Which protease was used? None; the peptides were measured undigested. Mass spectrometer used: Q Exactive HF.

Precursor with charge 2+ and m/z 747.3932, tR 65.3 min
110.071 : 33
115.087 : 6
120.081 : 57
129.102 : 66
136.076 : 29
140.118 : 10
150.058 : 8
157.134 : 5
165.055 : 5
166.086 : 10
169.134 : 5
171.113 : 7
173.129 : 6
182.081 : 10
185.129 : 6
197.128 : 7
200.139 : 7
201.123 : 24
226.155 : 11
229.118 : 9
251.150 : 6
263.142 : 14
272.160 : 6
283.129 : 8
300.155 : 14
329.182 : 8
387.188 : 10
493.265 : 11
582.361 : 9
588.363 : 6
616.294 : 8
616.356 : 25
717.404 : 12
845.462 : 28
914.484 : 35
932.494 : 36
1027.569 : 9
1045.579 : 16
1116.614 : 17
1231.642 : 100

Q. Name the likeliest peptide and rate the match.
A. FQRAITGASLADIM, probability 99%

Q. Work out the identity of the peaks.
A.
120.081  immonium F
150.058  y1+
157.134  int. AI-CO
173.129  int. SL-CO
185.129  int. AI
201.123  int. SL
229.118  int. DI
263.142  y2+
272.160  int. ITG
300.155  int. LAD
329.182  int. GASL
387.188  int. SLAD
588.363  a5+
616.356  b5+
717.404  b6+
845.462  b8+
914.484  b9-H2O+
932.494  b9+
1027.569  b10-H2O+
1045.579  b10+
1116.614  b11+
1231.642  b12+

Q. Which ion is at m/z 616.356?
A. Assignment for m/z 616.356: b5+, i.e. the first 5 residues (FQRAI), charge 1+.

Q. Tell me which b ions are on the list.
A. b5, b6, b8, b9, b10, b11 and b12.

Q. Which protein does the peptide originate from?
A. Large ribosomal subunit protein eL24 (RPL24, P83731, Homo sapiens), residues 78 to 91.